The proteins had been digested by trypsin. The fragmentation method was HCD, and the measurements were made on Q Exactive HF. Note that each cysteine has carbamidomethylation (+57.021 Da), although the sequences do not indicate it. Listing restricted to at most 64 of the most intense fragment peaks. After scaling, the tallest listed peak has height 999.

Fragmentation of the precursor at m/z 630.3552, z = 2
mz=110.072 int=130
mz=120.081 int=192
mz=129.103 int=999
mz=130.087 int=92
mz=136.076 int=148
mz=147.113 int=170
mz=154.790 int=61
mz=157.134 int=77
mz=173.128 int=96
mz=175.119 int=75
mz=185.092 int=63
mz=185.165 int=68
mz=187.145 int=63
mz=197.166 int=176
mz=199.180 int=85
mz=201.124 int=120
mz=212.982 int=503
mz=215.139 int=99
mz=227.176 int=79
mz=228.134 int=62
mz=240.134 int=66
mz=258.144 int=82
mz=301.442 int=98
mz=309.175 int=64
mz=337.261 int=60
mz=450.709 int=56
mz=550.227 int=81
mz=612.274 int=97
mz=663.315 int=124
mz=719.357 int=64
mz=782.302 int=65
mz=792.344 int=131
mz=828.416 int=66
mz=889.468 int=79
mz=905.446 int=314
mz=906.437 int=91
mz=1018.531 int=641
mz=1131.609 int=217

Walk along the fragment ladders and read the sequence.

Converting the precursor at m/z 630.3552 (2+) to neutral mass gives 1258.696 Da.

y ladder, read from the C-terminal end, beginning with water plus a proton (19.018):
y1 147.113: +128.095 = K
y 550.227: +403.114 = an unresolved gap
y 663.315: +113.088 = L/I
y 792.344: +129.029 = E
y 905.446: +113.102 = L/I
y 1018.531: +113.085 = L/I
y 1131.609: +113.078 = L/I
Difference between MH+ and the last y ion: 128.09 = K

So far the sequence reads KLLLEL[403.114 Da]K, with masses in place of the unread parts. L stands for leucine or isoleucine, which have the same mass.

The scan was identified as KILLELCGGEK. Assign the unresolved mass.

403.114: C[Carbamidomethyl]GGE, 403.116 by calculation
The whole peptide comes to 1258.696 Da, against 1258.696 measured.

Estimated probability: 99%
Assignments: y1 at 147.113 | y5 at 550.227 | y6 at 663.315 | y7 at 792.344 | y8 at 905.446 | y9 at 1018.531 | y10 at 1131.609 | y1-H2O at 129.103 | y1-NH3 at 130.087 | y2-H2O at 258.144 | b3-H2O at 337.261